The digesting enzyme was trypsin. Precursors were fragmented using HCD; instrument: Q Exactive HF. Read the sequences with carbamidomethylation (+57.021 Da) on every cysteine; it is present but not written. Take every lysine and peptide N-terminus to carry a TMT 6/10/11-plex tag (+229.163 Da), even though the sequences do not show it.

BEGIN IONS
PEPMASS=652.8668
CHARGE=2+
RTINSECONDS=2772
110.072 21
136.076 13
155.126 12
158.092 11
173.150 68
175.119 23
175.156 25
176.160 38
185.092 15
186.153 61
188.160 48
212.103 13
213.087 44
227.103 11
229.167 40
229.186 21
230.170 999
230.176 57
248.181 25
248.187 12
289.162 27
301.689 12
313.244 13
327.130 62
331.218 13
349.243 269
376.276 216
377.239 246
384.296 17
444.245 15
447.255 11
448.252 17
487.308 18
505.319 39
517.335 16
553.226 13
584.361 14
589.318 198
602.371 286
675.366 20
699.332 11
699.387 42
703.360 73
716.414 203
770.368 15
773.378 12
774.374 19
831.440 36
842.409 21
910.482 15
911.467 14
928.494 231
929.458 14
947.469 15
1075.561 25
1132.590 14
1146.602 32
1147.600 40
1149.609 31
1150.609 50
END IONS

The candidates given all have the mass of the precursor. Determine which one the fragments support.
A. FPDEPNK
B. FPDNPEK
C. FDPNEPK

Candidate B: FPDNPEK. Count the b and y ions that match: 7 for A, 10 for B and 8 for C.

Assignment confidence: 0.99
Fragment assignments:
185.092,internal PD-CO
212.103,internal NP
213.087,internal PD
227.103,internal PE
230.170,whole tag
327.130,internal PDN
349.243,a1
376.276,y1
377.239,b1
487.308,y2-H2O
505.319,y2
553.226,internal PDNPE
584.361,y3-H2O
589.318,b3
602.371,y3
675.366,a4
699.387,y4-NH3
703.360,b4
716.414,y4
831.440,y5
910.482,y6-H2O
911.467,y6-NH3
928.494,y6
929.458,b6